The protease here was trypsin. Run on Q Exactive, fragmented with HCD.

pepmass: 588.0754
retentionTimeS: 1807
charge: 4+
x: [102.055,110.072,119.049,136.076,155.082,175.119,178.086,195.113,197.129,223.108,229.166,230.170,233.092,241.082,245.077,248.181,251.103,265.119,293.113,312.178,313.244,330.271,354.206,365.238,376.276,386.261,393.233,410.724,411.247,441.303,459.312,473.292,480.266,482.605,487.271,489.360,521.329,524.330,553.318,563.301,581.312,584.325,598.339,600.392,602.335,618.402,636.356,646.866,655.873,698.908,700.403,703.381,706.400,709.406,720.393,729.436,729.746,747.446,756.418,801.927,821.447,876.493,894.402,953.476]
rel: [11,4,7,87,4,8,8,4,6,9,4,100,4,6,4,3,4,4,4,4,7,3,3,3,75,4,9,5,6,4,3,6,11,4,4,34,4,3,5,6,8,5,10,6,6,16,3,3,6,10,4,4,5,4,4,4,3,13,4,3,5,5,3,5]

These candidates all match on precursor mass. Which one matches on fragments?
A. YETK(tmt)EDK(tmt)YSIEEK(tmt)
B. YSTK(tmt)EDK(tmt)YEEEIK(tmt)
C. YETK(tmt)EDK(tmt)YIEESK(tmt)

The answer is B, YSTK(tmt)EDK(tmt)YEEEIK(tmt). A count of matched b and y ions gives 4 for A, 13 for B and 2 for C.

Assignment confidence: very high, 99%
Assigned peaks: imm(E) (102.055), imm(Y) (136.076), a2 (223.108), tag ion (230.170), b2-H2O (233.092), internal-ED (245.077), b2 (251.103), internal-YE-CO (265.119), internal-YE (293.113), y1 (376.276), b5-H2O^2 (410.724), internal-TK(tmt)-H2O (441.303), internal-TK(tmt) (459.312), internal-DK(tmt) (473.292), y2 (489.360), internal-K(tmt)Y (521.329), internal-K(tmt)ED-H2O (584.325), y3-H2O (600.392), internal-K(tmt)ED (602.335), y3 (618.402), internal-DK(tmt)Y (636.356), b7-H2O^2 (646.866), b7^2 (655.873), y7^2 (698.908), y11^3 (700.403), internal-TK(tmt)ED (703.381), b4 (709.406), y4-H2O (729.436), y4 (747.446), y8^2 (756.418), b9^2 (801.927), y5 (876.493), b6 (953.476)